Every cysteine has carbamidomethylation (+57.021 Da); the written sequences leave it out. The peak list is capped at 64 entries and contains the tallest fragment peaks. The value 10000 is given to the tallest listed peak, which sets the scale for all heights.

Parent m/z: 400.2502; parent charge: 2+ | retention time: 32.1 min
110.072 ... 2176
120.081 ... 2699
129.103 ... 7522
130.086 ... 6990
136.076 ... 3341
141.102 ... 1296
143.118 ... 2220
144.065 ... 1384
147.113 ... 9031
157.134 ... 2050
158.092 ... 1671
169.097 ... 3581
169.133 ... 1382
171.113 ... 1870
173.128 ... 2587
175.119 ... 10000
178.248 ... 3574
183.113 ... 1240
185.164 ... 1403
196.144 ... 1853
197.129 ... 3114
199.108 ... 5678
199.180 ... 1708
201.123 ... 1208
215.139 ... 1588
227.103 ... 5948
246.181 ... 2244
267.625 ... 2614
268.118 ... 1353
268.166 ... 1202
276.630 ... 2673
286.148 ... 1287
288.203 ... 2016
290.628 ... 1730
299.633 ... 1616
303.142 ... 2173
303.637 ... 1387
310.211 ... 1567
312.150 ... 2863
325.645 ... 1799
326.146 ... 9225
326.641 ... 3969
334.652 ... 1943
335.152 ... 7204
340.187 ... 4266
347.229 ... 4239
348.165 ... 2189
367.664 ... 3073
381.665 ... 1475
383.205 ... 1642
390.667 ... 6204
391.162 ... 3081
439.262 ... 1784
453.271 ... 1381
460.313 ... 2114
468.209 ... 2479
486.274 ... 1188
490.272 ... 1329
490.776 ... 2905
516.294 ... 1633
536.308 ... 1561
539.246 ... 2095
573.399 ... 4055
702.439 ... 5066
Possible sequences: {"PELITVK": "almost certain"}
Mods: none
Theoretical neutral mass: 798.4851 Da
Error: +0.9 ppm
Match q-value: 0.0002
Termini: one end was not made by the enzyme
Order not shown by the fragments: none
Assigned peaks:
147.113,y1 +K
246.181,y2 +V
347.229,y3 +T
460.313,y4 +I
573.399,y5 +L
702.439,y6 +E
227.103,b2 +PE
340.187,b3 +L
453.271,b4 +I
129.103,y1-H2O
130.086,y1-NH3
536.308,b5-H2O
199.108,a2

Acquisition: The sample was sourced from Moorella thermoacetica ATCC 39073. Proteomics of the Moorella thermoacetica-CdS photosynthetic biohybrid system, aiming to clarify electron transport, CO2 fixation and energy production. Sample conditions: strain: ATCC 39073. Digestion: trypsin. Tandem mass spectra were obtained on Orbitrap Fusion Lumos by means of HCD fragmentation.